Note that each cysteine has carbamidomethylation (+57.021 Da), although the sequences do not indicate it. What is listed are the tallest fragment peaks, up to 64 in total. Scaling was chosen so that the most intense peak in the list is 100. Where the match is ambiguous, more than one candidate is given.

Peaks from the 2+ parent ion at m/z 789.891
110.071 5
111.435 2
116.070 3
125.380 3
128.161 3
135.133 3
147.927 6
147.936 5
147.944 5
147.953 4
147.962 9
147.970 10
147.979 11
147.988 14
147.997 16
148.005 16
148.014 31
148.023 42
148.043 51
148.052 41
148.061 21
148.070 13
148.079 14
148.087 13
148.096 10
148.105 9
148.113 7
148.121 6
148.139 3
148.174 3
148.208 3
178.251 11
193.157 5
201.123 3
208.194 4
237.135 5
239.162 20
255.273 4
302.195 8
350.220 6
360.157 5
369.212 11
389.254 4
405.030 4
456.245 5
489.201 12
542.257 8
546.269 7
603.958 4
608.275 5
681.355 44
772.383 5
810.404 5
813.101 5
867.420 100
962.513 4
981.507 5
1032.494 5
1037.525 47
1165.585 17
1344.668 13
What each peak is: 369.21: y3 | 456.25: y4 | 681.36: y6 | 810.40: y7 | 867.42: y8 | 1037.53: y10 | 1165.59: y11 | 542.26: b5
Leading candidate: ADLNQGIGEPQSPSR[Label:13C(6)15N(4)]
Assignment confidence: firm
Mods: a heavy SILAC label on R15
Intensity explained: 31%
Bond coverage: 7 of 14
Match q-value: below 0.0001
Protein match: EF-hand domain-containing protein D2 (EFHD2, Q96C19)
Precursor neutral mass: 1577.767 Da

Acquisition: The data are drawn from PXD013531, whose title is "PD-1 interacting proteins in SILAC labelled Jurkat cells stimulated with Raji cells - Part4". The sample is from Homo sapiens. Enzyme used for proteolysis: trypsin. The instrument used was Orbitrap Fusion Lumos. Charge deconvolution was applied to those fragments whose charge was readable.